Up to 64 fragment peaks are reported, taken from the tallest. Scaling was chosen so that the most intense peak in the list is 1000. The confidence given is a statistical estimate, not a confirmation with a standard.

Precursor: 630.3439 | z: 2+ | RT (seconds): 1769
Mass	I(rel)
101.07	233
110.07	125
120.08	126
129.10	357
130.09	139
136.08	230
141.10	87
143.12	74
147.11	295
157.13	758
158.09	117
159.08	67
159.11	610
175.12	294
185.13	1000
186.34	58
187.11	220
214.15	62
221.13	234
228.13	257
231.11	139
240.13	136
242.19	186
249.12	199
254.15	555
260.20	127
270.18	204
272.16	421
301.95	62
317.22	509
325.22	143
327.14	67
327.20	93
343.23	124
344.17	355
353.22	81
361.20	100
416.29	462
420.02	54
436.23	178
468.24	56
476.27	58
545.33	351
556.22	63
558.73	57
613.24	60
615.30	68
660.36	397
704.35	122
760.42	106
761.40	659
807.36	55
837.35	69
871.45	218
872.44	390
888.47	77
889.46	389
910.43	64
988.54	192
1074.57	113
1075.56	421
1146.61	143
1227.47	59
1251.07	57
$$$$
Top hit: IASVQTN[+0.9840]EVGLK (secure)
PTMs: deamidation on N7
Chemical formula: C54H94N14O20
Cleavages seen: 11 of 11
Protein match: Carbamoyl-phosphate synthase [ammonia], mitochondrial (CPS1, P31327)
Position in protein: 466-477
Organism: Homo sapiens
Measured neutral mass: 1258.673 Da
Residues whose order the peaks leave open: none
Labelled peaks:
ion	m/z
b2	185.13
a2	157.13
y7	761.40
int. SV-CO	159.11
b3-H2O	254.15
y3	317.22
y4	416.29
y10	1075.56
b3	272.16
y6	660.36
y8-NH3	872.44
y8	889.46
y1-H2O	129.10
y5	545.33
y1	147.11
int. VQ	228.13
immonium Q	101.07
int. SV	187.11
y8-H2O	871.45
int. VGL	270.18
y9	988.54
y2-H2O	242.19
y8-H2O 2+	436.23
y11	1146.61
y1-NH3	130.09
y2	260.20
b4-H2O	353.22
int. AS	159.08

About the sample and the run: Derived from Homo sapiens. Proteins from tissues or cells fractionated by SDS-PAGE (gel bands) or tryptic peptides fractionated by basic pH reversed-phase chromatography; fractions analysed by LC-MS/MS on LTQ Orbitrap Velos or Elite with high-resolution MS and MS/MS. Conditions of this sample: clinical group: histologically normal; time: adult; material: liver; extract: basic reversed-phase peptide fractionation; method: basic reversed-phase fractionation, LTQ Orbitrap Velos; fraction: 16. Fragmented using HCD.